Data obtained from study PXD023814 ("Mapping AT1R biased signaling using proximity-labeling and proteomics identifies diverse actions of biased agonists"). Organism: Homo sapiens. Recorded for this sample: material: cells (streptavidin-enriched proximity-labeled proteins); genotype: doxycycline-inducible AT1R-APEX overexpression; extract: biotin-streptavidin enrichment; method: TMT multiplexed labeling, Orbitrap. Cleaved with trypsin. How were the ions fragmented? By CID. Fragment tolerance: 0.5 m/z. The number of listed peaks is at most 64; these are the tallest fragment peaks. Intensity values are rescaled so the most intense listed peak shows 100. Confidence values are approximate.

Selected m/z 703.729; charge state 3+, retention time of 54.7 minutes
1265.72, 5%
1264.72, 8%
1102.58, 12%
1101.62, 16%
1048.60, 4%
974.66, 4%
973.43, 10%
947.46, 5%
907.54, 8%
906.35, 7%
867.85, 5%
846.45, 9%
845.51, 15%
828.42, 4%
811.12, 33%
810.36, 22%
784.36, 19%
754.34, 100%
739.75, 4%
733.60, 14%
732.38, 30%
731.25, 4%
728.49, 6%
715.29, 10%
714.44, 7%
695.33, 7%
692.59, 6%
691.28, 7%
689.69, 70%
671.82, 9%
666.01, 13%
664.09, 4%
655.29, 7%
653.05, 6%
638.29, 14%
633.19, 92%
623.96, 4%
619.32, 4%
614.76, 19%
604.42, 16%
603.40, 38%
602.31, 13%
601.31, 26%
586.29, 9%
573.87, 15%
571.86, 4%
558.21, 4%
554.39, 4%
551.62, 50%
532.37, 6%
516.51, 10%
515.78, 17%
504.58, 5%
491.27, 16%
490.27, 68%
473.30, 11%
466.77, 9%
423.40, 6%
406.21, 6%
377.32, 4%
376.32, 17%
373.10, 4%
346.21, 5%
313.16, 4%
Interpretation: [TMT6plex]-SVGQPFQGAYLEINK[TMT6plex]
Match confidence: 0.99
Modifications: a TMT 6/10/11-plex tag on the N-terminus and a TMT 6/10/11-plex tag on K15 | Protein match: Unconventional myosin-Ib (MYO1B, O43795) | Residues: 958-972 | Observed mass: 2108.165 Da | Specificity: one end was not made by the enzyme
Matched peaks: 754.34 is b12^2, 633.19 is y9^2 or b10^2, 689.69 is b11^2, 490.27 is y2, 551.62 is b9^2, 603.40 is y3, 732.38 is y4, 601.31 is b4, 515.78 is b8^2, 376.32 is y1, 491.27 is y2 M+1, 604.42 is y3 M+1, 1101.62 is b9, 845.51 is y5 or b6, 602.31 is b4 M+1, 1102.58 is b9 M+1, 473.30 is b3, 973.43 is b7, 586.29 is y3-17, 1264.72 is y9 or b10, 714.44 is y4-18, 377.32 is y1 M+1